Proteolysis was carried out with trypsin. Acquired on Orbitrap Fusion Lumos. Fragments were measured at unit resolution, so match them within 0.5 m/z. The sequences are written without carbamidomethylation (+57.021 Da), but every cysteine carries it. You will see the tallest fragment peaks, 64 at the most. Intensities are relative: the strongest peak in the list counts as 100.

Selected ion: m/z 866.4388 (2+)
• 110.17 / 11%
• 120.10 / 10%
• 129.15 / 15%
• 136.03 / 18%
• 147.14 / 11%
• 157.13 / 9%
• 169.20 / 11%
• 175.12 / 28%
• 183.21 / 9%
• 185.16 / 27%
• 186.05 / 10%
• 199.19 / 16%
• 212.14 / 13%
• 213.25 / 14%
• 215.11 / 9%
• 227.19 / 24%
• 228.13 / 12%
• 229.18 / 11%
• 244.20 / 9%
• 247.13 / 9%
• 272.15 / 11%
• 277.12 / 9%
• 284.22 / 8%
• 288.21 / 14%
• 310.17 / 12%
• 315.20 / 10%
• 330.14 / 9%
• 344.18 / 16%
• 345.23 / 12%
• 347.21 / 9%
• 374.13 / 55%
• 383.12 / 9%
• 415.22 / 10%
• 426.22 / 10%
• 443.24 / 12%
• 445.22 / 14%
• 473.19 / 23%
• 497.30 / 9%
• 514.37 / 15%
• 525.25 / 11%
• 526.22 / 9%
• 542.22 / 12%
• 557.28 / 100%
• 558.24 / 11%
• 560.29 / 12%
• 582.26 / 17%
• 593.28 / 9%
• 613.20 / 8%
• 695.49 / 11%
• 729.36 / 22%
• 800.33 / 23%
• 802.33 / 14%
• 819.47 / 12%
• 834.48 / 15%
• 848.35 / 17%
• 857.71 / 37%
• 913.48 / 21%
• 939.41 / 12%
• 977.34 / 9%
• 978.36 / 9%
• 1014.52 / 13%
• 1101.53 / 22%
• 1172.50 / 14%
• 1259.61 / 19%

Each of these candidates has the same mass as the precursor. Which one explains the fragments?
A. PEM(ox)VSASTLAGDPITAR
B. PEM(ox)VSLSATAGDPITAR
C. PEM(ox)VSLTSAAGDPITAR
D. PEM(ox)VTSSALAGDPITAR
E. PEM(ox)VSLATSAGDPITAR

A
b and y ions matched in the spectrum: 15 for A, 11 for B, 11 for C, 11 for D and 11 for E.

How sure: probable, 90%
Identified fragments: 557.28 y5, 374.13 b3, 857.71 precursor-H2O(2+), 175.12 y1, 227.19 b2, 473.19 b4, 800.33 y8, 729.36 y7, 1101.53 y11, 913.48 y9, 1259.61 y13, 1172.50 y12, 445.22 a4, 1014.52 y10, 560.29 b5, 542.22 b5-H2O, 443.24 y4-NH3, 819.47 b8, 558.24 y5 M+1, 157.13 y1-H2O, 347.21 y3, 330.14 y3-NH3, 613.20 b6-H2O